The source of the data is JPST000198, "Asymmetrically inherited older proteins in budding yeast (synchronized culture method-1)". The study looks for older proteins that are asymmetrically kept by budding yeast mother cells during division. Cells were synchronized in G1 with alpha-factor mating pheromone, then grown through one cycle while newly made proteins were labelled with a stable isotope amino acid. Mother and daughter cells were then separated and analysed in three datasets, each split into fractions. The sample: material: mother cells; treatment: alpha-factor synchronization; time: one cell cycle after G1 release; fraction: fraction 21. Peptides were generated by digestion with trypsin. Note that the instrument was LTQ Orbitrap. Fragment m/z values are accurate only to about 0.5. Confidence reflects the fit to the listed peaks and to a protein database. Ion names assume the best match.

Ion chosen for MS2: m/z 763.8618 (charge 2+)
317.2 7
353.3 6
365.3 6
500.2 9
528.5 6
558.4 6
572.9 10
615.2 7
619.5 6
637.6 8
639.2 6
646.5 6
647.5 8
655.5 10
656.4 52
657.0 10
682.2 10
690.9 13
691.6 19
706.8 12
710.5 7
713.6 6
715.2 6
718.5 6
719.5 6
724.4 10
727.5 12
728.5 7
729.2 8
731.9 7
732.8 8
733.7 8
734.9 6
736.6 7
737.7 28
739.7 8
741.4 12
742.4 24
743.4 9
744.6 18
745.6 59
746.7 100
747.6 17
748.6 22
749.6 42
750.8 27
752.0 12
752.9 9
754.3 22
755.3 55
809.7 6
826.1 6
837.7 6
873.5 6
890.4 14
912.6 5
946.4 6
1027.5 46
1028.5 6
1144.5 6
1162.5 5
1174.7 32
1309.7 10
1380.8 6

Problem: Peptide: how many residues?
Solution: 12 residues.

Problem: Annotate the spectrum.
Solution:
  353.3 b(3)
  365.3 y(3)
  500.2 b(4)
  528.5 y(4)
  615.2 y(5)
  619.5 b(5)-18
  655.5 b(10)^2+
  656.4 y(10)^2+
  690.9 b(11)^2+
  706.8 y(11)^2+
  755.3 precursor-18^2+
  873.5 y(7)-17
  890.4 y(7)
  912.6 b(7)
  1027.5 y(8)
  1028.5 y(8) M+1
  1144.5 b(9)-18
  1162.5 b(9)
  1174.7 y(9)
  1309.7 b(10)
  1380.8 b(11)

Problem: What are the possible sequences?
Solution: NTHFHQFSYFAK
Match probability: 0.99

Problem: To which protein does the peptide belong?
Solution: ER-derived vesicles protein ERV46 (ERV46, P39727), residues 296 to 307.

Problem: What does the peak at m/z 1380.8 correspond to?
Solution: m/z 1380.8 represents b(11), namely the first 11 residues (NTHFHQFSYFA), charge 1+.